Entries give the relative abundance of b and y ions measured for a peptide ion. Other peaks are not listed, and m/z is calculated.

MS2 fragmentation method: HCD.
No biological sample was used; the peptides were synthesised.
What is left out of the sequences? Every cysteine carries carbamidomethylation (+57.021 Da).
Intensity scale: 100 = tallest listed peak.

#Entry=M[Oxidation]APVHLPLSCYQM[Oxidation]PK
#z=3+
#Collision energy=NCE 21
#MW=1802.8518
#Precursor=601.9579
n	mass/charge	height	annotation
1	219.080	53	b2
2	244.166	9	y2
3	276.634	4	b5²⁺
4	333.176	13	b6²⁺
5	341.665	4	y5²⁺
6	381.702	13	b7²⁺
7	391.201	7	y3
8	421.680	16	y6²⁺
9	438.244	27	b8²⁺
10	465.196	22	y7²⁺
11	481.760	13	b9²⁺
12	519.260	13	y4
13	552.260	9	b5
14	561.775	7	b10²⁺
15	570.265	58	y9²⁺
16	626.807	7	y10²⁺
17	665.344	20	b6
18	682.323	20	y5
19	695.336	4	y11²⁺
20	707.336	2	b12²⁺
21	780.854	4	b13²⁺
22	793.397	100	y13²⁺
23	828.915	7	y14²⁺
24	842.354	13	y6
25	875.481	7	b8
26	929.386	20	y7
27	962.513	2	b9
28	1139.522	11	y9

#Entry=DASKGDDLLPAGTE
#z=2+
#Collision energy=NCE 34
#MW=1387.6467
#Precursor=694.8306
n	mass/charge	height	annotation
1	148.060	36	y1
2	187.071	4	b2
3	249.108	17	y2
4	306.130	8	y3
5	377.167	5	y4
6	402.198	2	b4
7	459.220	3	b5
8	474.219	100	y5
9	574.247	9	b6
10	587.304	6	y6
11	689.274	9	b7
12	802.358	13	b8
13	915.442	19	b9
14	1083.532	2	b11
15	1140.553	1	b12

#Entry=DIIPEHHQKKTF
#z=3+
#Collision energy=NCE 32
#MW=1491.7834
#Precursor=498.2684
n	mass/charge	height	annotation
1	166.086	4	y1
2	229.118	38	b2
3	267.134	12	y2
4	342.202	2	b3
5	394.724	2	y6²⁺
6	395.229	8	y3
7	463.254	16	y7²⁺
8	523.324	4	y4
9	527.775	4	y8²⁺
10	568.298	3	b5
11	576.301	100	y9²⁺
12	632.844	31	y10²⁺
13	651.382	3	y5
14	788.441	7	y6
15	925.500	3	y7
16	1054.543	1	y8

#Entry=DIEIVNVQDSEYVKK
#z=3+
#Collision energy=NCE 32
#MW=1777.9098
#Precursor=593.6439
n	mass/charge	height	annotation
1	147.113	27	y1
2	229.118	100	b2
3	275.208	33	y2
4	358.161	42	b3
5	374.276	16	y3
6	471.245	6	b4
7	498.753	6	y8²⁺
8	537.340	8	y4
9	548.288	22	y9²⁺
10	605.309	47	y10²⁺
11	654.843	72	y11²⁺
12	711.385	33	y12²⁺
13	753.414	33	y6
14	775.907	55	y13²⁺
15	868.441	63	y7
16	996.500	92	y8
17	1095.568	59	y9
18	1209.611	59	y10
19	1308.679	23	y11

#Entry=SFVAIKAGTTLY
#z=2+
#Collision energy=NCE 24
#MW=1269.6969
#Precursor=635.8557
n	mass/charge	height	annotation
1	182.081	46	y1
2	235.108	86	b2
3	295.165	21	y2
4	334.176	58	b3
5	377.211	2	y7²⁺
6	396.213	3	y3
7	405.213	48	b4
8	488.777	10	b10²⁺
9	497.261	3	y4
10	518.297	27	b5
11	518.805	16	y10²⁺
12	545.319	5	b11²⁺
13	592.340	3	y11²⁺
14	625.319	8	y6
15	646.392	2	b6
16	717.429	5	b7
17	753.414	53	y7
18	774.451	6	b8
19	866.498	54	y8
20	875.499	9	b9
21	937.535	100	y9
22	976.546	43	b10
23	1036.604	55	y10
24	1089.630	26	b11

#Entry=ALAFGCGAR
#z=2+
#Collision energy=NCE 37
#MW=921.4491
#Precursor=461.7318
n	mass/charge	height	annotation
1	175.119	19	y1
2	185.128	78	b2
3	246.156	2	y2
4	256.166	13	b3
5	303.178	9	y3
6	334.153	3	y6²⁺
7	463.208	12	y4
8	520.230	81	y5
9	667.298	64	y6
10	738.335	100	y7
11	851.419	2	y8